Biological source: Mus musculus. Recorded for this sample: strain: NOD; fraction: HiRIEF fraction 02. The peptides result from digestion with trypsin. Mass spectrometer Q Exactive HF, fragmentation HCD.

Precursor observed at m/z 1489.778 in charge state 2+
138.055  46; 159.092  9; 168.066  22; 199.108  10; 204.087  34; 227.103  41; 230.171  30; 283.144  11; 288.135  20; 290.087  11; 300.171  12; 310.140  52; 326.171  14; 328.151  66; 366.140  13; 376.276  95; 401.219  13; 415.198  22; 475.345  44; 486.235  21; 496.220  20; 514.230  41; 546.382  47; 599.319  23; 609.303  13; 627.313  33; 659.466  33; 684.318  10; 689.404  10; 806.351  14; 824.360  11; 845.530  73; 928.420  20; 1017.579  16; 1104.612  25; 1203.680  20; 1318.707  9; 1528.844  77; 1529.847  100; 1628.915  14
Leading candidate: YFPETWIWDLVPLDVSGDGELAVK(tmt) 90%
Chemical formula: C139[13C]4H209N28[15N]O40
Intensity explained: 78%
Species: Mus musculus
Peak annotations:
- immonium W, 159.092
- internal PE-CO, 199.108
- internal PE, 227.103
- cleaved tag, 230.171
- a2, 283.144
- internal TW, 288.135
- internal WI, 300.171
- internal PET-H2O, 310.140
- internal PLD, 326.171
- internal PET, 328.151
- y1, 376.276
- internal TWI, 401.219
- internal IWD, 415.198
- y2, 475.345
- internal PETW, 514.230
- y3, 546.382
- internal PETWI, 627.313
- y4, 659.466
- b6-H2O, 806.351
- b6, 824.360
- y6, 845.530
- y8, 1017.579
- y9, 1104.612
- y10, 1203.680
- y11, 1318.707
- y13, 1528.844
- y13+i, 1529.847